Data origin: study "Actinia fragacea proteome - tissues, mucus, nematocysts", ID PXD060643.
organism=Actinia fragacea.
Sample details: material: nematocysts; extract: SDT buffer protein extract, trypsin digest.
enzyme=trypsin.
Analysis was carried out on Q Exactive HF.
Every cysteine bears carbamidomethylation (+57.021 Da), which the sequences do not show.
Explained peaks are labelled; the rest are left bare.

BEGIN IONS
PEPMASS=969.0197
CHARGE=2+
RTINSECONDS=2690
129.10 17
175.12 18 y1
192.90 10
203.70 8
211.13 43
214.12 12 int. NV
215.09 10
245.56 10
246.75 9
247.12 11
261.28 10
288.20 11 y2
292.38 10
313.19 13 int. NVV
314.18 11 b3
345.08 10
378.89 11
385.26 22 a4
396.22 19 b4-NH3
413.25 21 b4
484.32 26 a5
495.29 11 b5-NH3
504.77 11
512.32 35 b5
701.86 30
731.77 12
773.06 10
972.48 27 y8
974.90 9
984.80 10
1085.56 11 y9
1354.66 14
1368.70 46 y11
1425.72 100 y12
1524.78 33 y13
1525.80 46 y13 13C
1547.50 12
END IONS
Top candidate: KANVVGPWIQQQGENLR 0.99
PTMs: none
Elemental formula: C85H137N27O25
Calculated monoisotopic mass: 1936.0279 Da
Error: -1.6 ppm
Share of listed intensity explained: 63%
Bond coverage: 8 of 16
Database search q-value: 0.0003
Protein match: Alpha-actinin-1-like (LOC116297027, A0A6P8HXB0)
Order not shown by the fragments: K1-N3, P7-W8, Q10-N15